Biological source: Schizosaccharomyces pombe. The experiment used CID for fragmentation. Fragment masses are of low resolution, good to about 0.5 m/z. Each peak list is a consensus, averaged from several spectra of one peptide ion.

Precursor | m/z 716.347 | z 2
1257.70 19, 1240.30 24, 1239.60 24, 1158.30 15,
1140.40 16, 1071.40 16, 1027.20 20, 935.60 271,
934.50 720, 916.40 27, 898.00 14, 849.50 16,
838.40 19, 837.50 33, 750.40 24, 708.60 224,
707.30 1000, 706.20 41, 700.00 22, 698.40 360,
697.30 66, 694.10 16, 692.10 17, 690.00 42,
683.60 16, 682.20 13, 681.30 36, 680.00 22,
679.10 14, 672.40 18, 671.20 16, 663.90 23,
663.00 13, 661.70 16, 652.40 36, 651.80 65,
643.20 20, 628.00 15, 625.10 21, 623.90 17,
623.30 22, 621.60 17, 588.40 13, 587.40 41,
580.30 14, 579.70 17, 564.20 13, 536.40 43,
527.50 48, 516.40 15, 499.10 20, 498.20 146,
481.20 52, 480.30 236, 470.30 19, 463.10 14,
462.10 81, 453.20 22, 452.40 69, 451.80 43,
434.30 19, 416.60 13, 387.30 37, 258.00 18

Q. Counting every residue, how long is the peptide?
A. 13 residues long.

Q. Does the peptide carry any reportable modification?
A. None.

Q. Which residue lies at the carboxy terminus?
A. Arginine (R).

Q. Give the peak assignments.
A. [(707.30, "precursor-H2O++"), (934.50, "y8"), (935.60, "y8 13C"), (480.30, "b5-H2O"), (498.20, "b5"), (651.80, "y12++"), (536.40, "y9++"), (587.40, "y5"), (387.30, "y3"), (837.50, "y7"), (916.40, "b9"), (750.40, "y6"), (1239.60, "b12-H2O"), (623.30, "y11++"), (499.10, "b5 13C"), (838.40, "y7 13C"), (588.40, "y5 13C")]

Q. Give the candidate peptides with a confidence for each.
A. EGSSHPSYAEIVR
Estimated probability: 0.99

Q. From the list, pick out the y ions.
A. y3, y5, y6, y7, y8, y9, y11 and y12.

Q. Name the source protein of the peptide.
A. Uncharacterized protein C11C11.06c (SPBC11C11.06c, Q10195), residues 5 to 17.

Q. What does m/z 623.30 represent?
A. At m/z 623.30 the ion is y11++, which denotes the last 11 residues (SSHPSYAEIVR), charge 2+.

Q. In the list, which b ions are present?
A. b5 and b9.